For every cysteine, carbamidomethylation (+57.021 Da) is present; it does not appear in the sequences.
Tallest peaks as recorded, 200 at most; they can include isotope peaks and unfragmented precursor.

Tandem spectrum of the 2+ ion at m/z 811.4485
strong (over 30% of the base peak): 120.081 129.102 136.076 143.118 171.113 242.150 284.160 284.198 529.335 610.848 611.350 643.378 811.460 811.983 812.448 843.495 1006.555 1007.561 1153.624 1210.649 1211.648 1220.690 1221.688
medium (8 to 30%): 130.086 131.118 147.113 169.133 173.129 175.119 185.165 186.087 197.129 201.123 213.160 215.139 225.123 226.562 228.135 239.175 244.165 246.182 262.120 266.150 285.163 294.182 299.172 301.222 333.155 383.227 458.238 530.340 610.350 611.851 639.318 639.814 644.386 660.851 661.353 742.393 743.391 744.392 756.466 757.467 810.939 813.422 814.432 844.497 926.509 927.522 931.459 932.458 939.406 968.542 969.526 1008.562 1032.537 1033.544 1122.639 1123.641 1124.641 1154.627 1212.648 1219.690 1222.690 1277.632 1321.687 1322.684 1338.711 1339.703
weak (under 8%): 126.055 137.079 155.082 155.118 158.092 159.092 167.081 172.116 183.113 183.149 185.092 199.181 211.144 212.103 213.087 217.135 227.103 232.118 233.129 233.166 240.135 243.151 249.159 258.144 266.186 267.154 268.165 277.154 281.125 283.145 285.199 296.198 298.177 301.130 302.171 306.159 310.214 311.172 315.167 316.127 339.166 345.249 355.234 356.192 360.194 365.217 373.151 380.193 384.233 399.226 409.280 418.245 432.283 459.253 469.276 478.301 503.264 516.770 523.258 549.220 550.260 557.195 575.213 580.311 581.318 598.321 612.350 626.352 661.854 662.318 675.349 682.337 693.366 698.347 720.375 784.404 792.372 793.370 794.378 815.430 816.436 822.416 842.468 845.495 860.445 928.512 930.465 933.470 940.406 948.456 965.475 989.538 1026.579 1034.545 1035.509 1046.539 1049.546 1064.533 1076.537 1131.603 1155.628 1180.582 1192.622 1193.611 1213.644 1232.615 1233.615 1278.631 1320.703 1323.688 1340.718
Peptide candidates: {"GIIQGFYSLNPSVVK": "firm, 99%"}
PTMs: none | Calculated mass: 1620.8875 Da | Precursor mass error: -3.1 ppm | Intensity explained: 51% | Cleavages seen: 13 of 14 | Order taken from the database: G1-I2
Fragment assignments: imm(F) 120.08, y1-H2O 129.10, y1-NH3 130.09, imm(Y) 136.08, imm(Y) 13C 137.08, a2 143.12, y1 147.11, int. QG-CO 158.09, int. PS-H2O 167.08, b2 171.11, b2 13C 172.12, int. SL-CO 173.13, int. SL-H2O 183.11, int. PS 185.09, int. QG 186.09, int. SL 201.12, int. NP 212.10, int. LN 228.14, int. IQ 242.15, int. IQ 13C 243.15, y2 246.18, int. PSV-H2O 266.15, b3-H2O 266.19, int. PSV-H2O 13C 267.15, int. PSV 284.16, b3 284.20, int. PSV 13C 285.16, b3 13C 285.20, int. IQG 299.17, int. SLN 315.17, int. QGF 333.16, y3 345.25, int. IIQ 355.23, int. PSVV 383.23, int. PSVV 13C 384.23, y4 432.28, b5 469.28, y5 529.34, y5 13C 530.34, y6-NH3 626.35, y6 643.38, y6 13C 644.39, y12-H2O^2 660.85, y12-H2O^2 13C 661.35, y12-H2O^2 13C2 661.85, y7 756.47, y7 13C 757.47, y8 843.50, y8 13C 844.50, y8 13C2 845.50, y9-NH3 989.54, y9 1006.56, y9 13C 1007.56, y9 13C2 1008.56, b10-NH3 1076.54, y10 1153.62, y10 13C 1154.63, y10 13C2 1155.63, y11-NH3 1193.61, y11 1210.65, y11 13C 1211.65, y11 13C2 1212.65, y11 13C3 1213.64, y12-H2O 1320.70, y12-NH3 1321.69, y12-NH3 13C 1322.68, y12-NH3 13C2 1323.69, y12 1338.71, y12 13C 1339.70, y12 13C2 1340.72

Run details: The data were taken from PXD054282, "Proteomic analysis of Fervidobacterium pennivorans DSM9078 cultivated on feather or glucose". Organism(s): Fervidobacterium pennivorans DSM 9078. Conditions of this sample: strain: DSM 9078; genome: CP003260. Proteolysis: trypsin. Spectra from Orbitrap Exploris 480.